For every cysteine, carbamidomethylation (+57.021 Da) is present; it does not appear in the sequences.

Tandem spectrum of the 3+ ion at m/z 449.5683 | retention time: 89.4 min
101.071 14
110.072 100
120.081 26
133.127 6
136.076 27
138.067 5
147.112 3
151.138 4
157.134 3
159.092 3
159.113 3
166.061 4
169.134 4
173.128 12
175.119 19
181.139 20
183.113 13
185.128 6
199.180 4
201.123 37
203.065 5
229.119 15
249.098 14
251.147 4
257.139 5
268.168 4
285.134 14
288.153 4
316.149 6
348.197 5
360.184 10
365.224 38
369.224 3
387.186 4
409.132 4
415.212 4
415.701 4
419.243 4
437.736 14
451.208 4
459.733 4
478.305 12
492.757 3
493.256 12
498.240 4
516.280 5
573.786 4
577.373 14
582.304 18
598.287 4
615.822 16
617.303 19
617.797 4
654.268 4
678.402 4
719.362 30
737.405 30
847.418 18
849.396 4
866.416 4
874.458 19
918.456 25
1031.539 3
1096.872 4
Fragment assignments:
* 175.119 = y1+
* 419.243 = y3+
* 582.304 = y4+
* 719.362 = y5+
* 360.184 = y5++
* 847.418 = y6+
* 918.456 = y7+
* 459.733 = y7++
* 1031.539 = y8+
* 516.280 = y8++
* 573.786 = y9++
* 617.303 = y10++
* 201.123 = b2+
* 316.149 = b3+
* 415.701 = y6-NH3++
* 183.113 = b2-H2O+
* 173.128 = a2+
* 288.153 = a3+
* 157.134 = int. LA-CO
* 185.128 = int. LA
* 203.065 = int. SD
* 229.119 = int. DL
* 387.186 = int. SDLA
* 101.071 = immonium Q
* 110.072 = immonium H
* 136.076 = immonium Y
Best candidate: ISDLAQHYLMR (0.99)
Mods: none
Formula: C59H95N17O17S
Monoisotopic mass: 1345.6813 Da
Error: +1.3 ppm
Intensity explained: 55%
Bond coverage: 9 of 10
Protein match: T-complex protein 1 subunit gamma (CCT3, P49368)
Position in protein: 296-306
Taxon: Homo sapiens
Residues whose order the peaks leave open: L9-M10

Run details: Sample origin: Homo sapiens. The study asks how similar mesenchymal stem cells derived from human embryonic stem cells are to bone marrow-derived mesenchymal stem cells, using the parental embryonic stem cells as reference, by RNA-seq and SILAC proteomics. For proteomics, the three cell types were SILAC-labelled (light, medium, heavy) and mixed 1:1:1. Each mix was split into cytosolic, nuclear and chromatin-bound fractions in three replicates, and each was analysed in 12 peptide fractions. Experimental condition: material: cultured cells; method: SILAC triplex (light, medium, heavy), Q Exactive HCD DDA; mixed cell types: embryonic stem cells, embryonic stem cell-derived MSC, bone marrow-derived MSC; extract: chromatin-bound protein fraction; fraction: 8. Fragmentation was done with HCD.